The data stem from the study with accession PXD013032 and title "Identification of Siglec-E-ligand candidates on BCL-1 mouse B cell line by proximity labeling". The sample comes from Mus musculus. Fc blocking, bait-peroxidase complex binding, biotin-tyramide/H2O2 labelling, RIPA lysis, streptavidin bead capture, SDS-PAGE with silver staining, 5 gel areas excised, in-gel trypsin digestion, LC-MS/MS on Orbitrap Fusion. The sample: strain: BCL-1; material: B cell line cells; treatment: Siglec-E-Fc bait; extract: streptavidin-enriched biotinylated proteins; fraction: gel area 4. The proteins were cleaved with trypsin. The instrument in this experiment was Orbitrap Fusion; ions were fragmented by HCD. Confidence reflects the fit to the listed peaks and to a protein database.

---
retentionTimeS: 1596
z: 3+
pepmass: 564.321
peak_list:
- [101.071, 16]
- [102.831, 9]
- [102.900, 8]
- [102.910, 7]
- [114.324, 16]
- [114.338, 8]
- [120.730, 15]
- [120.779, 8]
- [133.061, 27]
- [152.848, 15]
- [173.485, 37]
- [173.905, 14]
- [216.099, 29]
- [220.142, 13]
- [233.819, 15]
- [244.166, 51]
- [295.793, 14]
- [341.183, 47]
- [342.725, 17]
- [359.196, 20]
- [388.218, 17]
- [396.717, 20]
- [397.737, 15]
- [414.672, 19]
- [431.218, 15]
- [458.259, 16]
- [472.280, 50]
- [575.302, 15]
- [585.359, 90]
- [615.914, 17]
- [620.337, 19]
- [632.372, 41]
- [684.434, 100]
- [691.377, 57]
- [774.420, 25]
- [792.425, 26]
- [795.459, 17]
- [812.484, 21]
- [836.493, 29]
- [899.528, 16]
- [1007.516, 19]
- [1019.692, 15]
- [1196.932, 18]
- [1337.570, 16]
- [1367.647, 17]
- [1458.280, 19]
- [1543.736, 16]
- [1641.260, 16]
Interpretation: TGGKYLATSQVLLS(+27.99)PK
Confidence: fairly confident
Modifications: formylation on S14
Theoretical neutral mass: 1689.9301 Da
Explained intensity: 58%
Cleavages seen: 11 of 15
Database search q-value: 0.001
Protein: Immunoglobulin heavy constant mu (Ighm, P01872)
Location: 61-76
Residues the ladder does not order: K4-L6, P15-K16
Interpreted peaks:
* 101.07 = imm. Q
* 216.10 = b(3)+
* 244.17 = y(2)+
* 341.18 = y(3)-H2O+
* 342.73 = y(6)++
* 359.20 = y(3)+
* 396.72 = b(8)++
* 397.74 = y(7)-H2O++
* 431.22 = b(9)-H2O++
* 472.28 = y(4)+
* 585.36 = y(5)+
* 620.34 = b(6)+
* 684.43 = y(6)+
* 691.38 = b(7)+
* 774.42 = b(8)-H2O+
* 792.43 = b(8)+
* 795.46 = y(15)++
* 812.48 = y(7)+
* 899.53 = y(8)+
* 1007.52 = b(10)+